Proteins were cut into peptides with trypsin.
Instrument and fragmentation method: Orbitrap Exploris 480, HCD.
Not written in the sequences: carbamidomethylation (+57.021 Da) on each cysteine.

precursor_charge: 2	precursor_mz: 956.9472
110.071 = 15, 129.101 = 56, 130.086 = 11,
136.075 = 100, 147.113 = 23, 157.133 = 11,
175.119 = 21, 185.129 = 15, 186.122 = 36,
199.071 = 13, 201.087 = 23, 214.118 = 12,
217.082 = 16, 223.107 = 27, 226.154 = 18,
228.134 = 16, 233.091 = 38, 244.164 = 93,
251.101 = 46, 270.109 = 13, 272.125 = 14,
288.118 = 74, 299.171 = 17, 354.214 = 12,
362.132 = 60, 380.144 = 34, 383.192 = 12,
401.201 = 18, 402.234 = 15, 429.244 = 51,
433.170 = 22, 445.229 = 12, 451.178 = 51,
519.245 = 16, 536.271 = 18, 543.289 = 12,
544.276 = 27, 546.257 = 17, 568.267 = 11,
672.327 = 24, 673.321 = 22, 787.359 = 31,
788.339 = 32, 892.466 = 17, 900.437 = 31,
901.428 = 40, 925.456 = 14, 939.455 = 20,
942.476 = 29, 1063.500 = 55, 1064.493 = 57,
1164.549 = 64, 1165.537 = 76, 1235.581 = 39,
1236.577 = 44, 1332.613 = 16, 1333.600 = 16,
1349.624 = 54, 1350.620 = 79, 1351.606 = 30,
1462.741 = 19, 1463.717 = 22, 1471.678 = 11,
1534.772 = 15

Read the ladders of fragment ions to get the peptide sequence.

The precursor has m/z 956.9472 and charge 2+, which gives a neutral mass of 1911.880 Da.

Here is the y series, read from the C-terminus and starting from water plus a proton (19.018):
y1 147.113: +128.095 = K
y2 244.164: +97.051 = P
y4 429.244: +185.080 = a gap that fits A + N, or G + Q (order open)
y5 543.289: +114.045 = N
y6 672.327: +129.038 = E
y7 787.359: +115.032 = D
y8 900.437: +113.078 = L/I
y9 1063.500: +163.063 = Y
y10 1164.549: +101.049 = T
y11 1235.581: +71.032 = A
y12 1349.624: +114.043 = N
Spacing between the final y ion and MH+: 563.26 = a gap that this step does not resolve

Reading from the N-terminal end, the b series starts at a proton (1.007):
b2 251.101: +250.094 = a gap that fits S + Y (order open)
b3 380.144: +129.043 = E
b4 451.178: +71.034 = A

Joining the ladders at b 451.178 and y 1349.624: 113.09 = L/I

The steps fix [gap 250.094]EALNATYLDEN[gap 185.080]PK, where a mass stands for residues that they leave open. Mass does not tell L from I, so L stands for either.

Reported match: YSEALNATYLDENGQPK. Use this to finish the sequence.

- YS: calculated 250.095, observed 250.094
- GQ: calculated 185.080, observed 185.080
The whole peptide comes to 1911.885 Da, against 1911.880 measured.

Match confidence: 99%
Fragment annotation: 129.101 y1-H2O | 130.086 y1-NH3 | 136.075 Y immonium | 147.113 y1 | 157.133 internal-AL-CO | 185.129 internal-AL | 199.071 internal-SE-H2O | 201.087 internal-EA | 217.082 internal-SE | 223.107 a2 | 226.154 y2-H2O | 228.134 internal-LN | 233.091 b2-H2O | 244.164 y2 | 251.101 b2 | 270.109 internal-SEA-H2O | 288.118 internal-SEA | 299.171 internal-ALN | 354.214 y3-H2O | 362.132 b3-H2O | 380.144 b3 | 401.201 internal-SEAL | 429.244 y4 | 433.170 b4-H2O | 451.178 b4 | 543.289 y5 | 546.257 b5-H2O | 672.327 y6 | 787.359 y7 | 900.437 y8 | 1063.500 y9 | 1164.549 y10 | 1235.581 y11 | 1236.577 y11 M+1 | 1332.613 y12-NH3 | 1349.624 y12 | 1350.620 y12 M+1